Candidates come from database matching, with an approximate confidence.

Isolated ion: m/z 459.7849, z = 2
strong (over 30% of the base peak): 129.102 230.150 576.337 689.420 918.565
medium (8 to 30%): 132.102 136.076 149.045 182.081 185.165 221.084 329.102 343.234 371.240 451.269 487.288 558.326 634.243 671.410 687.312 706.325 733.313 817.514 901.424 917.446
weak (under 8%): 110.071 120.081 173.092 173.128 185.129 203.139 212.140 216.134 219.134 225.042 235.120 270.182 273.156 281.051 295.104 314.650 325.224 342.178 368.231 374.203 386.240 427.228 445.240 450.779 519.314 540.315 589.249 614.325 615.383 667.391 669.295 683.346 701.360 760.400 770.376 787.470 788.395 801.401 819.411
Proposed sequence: TKLGSKTAL
Confidence: confident
Also possible: none
Modifications: none; Elemental formula: C40H75N11O13; Intensity explained: 50%; Precursor neutral mass: 917.555 Da
Fragment matches: y7+ 689.420 | precursor+ 918.565 | y6+ 576.337 | b2+ 230.150 | y6-H2O+ 558.326 | y8+ 817.514 | b3+ 343.234 | y1+ 132.102 | b5+ 487.288 | y7-H2O+ 671.410 | precursor-NH3++ 451.269 | int KLGS 386.240 | b2-H2O+ 212.140 | b3-H2O+ 325.224 | y2-H2O+ 185.129 | b8+ 787.470 | y5+ 519.314 | int GSK 273.156 | precursor-H2O++ 450.779 | b6+ 615.383 | y2+ 203.139 | int GSKT 374.203

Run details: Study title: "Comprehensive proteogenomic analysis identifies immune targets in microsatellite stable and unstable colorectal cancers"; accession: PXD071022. This one is from Homo sapiens. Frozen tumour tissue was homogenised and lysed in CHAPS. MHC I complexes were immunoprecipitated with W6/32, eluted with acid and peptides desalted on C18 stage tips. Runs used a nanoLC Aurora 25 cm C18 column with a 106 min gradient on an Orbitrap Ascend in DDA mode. Conditions of this sample: material: primary tumor tissue (colon); clinical group: colorectal adenocarcinoma; extract: HLA class I peptides (W6/32 immunoprecipitation). Undigested sample; no protease applied. The data come from Orbitrap Ascend.